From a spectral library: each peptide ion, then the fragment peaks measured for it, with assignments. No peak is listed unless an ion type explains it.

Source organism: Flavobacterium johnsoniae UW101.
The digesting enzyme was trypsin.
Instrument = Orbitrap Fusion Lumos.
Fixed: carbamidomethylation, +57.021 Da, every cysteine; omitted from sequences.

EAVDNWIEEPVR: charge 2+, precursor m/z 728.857
175.119:38 "y1"
201.087:38 "b2"
371.241:36 "y3"
500.283:44 "y4"
629.326:55 "y5"
742.408:100 "y6"
928.490:56 "y7"
1042.526:40 "y8"
1157.557:69 "y9"
Assignment confidence: very high, 99%

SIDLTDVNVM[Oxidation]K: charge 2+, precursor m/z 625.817
129.102:17 "y1-H2O"
130.086:10 "y1-NH3"
147.112:18 "y1"
173.128:100 "a2"
201.123:28 "b2"
229.118:10 "internal-ID"
294.148:15 "y2"
316.150:38 "b3"
507.260:7 "y4"
606.326:10 "y5"
657.359:11 "y6-CH4SO"
721.352:15 "y6"
758.405:16 "y7-CH4SO"
822.403:20 "y7"
935.487:7 "y8"
986.511:20 "y9-CH4SO"
1050.512:27 "y9"
Assignment confidence: very high, 99%